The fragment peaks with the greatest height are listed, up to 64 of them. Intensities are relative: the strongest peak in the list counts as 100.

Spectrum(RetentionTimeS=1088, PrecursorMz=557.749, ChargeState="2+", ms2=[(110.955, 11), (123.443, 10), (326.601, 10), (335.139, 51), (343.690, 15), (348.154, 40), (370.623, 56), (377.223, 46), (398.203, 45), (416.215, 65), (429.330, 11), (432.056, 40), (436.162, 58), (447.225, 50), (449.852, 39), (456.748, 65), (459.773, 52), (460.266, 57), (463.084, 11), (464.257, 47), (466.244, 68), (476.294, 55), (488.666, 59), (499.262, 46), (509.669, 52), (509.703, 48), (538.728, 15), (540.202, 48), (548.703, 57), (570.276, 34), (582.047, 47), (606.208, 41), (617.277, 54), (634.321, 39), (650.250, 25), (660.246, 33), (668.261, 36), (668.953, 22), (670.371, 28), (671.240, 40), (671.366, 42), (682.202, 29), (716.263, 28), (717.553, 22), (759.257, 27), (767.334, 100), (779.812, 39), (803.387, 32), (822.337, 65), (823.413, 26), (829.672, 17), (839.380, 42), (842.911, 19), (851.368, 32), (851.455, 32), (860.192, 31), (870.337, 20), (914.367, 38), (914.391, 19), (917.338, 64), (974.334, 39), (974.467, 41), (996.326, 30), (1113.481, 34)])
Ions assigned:
540.20 y(4)
668.26 y(5)
767.33 y(6)
914.37 y(7)
348.15 b(3)
447.23 b(4)
570.28 y(5)-H3PO4
650.25 y(5)-H2O
First choice: SIM[+15.9949]VQS[+79.9663]PEK - fairly confident
Elemental formula: C43H76N11O19PS
Matched intensity: 15%
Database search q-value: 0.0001
Taxon: Homo sapiens
Measured neutral mass: 1113.483 Da

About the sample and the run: The sample derives from Homo sapiens. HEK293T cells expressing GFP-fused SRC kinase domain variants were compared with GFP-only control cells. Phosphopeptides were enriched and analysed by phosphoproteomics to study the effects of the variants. Recorded for this sample: strain: HEK293T; material: cell lysate; extract: TiO2 phosphopeptide enrichment. For digestion, trypsin was used.